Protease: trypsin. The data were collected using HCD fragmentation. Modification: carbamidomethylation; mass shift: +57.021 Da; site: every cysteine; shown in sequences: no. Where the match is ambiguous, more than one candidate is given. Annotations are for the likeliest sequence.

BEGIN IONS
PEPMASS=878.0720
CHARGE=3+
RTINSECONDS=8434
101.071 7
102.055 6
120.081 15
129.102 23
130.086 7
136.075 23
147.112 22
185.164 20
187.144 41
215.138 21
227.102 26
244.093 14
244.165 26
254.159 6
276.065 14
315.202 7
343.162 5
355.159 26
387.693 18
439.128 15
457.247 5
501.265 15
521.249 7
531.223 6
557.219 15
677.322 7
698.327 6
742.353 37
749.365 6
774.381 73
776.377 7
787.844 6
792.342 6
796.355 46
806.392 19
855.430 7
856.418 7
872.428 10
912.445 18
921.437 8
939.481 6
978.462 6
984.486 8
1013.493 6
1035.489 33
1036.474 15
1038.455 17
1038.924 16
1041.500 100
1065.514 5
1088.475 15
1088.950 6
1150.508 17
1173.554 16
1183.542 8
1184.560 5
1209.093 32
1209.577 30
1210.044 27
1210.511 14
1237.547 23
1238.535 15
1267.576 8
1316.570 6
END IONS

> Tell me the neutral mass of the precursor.
Taking the proton mass 1.00728 off the m/z and then multiplying by 3 gives 2631.194 Da.

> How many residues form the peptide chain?
Residue count: 24.

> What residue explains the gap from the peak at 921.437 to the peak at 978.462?
Measured gap 57.025 versus residue mass 57.021: a match to glycine (G).

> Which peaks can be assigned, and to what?
y1 147.11, y2 244.17, y3 315.20, y6 677.32, y7 774.38, y7^2 387.69, y8 921.44, y9 978.46, y10 1035.49, y11 1150.51, y12 1237.55, y15^2 796.36, b2 254.16, b6 742.35, b7 855.43, b8 912.45, b9 1041.50, b9^2 521.25, b11 1267.58, b12^2 698.33, y1-18 129.10, y1-17 130.09, y15-17^2 787.84, internal EP 227.10, internal PEQ 355.16, internal PCTTA 531.22, internal PEQSN[Deamidated] 557.22, imm Q 101.07, imm E 102.06, imm F 120.08

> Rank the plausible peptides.
PREPFDLGEPEQSN[Deamidated]GGFPCTTAPK (99%)

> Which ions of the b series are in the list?
b2, b6, b7, b8, b9, b11 and b12.